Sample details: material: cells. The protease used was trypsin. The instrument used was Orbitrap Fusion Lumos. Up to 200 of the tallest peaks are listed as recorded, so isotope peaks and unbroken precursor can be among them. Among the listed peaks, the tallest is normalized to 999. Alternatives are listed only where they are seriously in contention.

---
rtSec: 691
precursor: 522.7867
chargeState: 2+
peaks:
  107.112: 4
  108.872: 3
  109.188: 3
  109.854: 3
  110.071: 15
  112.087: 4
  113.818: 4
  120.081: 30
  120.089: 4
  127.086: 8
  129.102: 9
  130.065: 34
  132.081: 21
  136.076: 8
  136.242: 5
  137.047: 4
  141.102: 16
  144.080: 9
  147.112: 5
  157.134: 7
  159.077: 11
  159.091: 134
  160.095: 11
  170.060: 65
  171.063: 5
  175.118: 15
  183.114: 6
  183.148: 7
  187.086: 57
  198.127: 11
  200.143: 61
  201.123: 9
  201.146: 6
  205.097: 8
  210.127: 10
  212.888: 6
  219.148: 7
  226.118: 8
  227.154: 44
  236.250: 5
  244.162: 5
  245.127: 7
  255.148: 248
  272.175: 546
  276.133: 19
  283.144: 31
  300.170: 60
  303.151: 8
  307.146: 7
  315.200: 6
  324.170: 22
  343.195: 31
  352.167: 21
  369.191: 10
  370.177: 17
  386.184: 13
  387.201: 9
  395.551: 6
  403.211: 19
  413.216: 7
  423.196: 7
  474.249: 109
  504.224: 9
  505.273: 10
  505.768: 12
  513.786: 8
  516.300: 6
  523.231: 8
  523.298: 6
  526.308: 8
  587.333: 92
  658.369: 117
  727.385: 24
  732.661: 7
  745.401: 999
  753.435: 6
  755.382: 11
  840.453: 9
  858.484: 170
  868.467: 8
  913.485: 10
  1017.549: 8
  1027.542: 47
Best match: WISALAMPR
Confidence: very high
Molecular formula: C48H77N13O11S | Calculated monoisotopic mass: 1043.5586 Da | Error: +0.2 ppm | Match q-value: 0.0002
Identified fragments: {"112.087": "imm(R-NH3)", "159.077": "internal-SA", "159.091": "imm(W)", "160.095": "imm(W) iso1", "175.118": "y1", "183.114": "internal-IS-H2O", "201.123": "internal-IS", "255.148": "y2-NH3", "300.170": "b2", "343.195": "internal-SALA", "369.191": "b3-H2O", "386.184": "y3-NH3", "387.201": "b3", "403.211": "y3", "474.249": "y4", "587.333": "y5", "658.369": "y6", "727.385": "y7-H2O", "745.401": "y7", "755.382": "b7-H2O", "858.484": "y8"}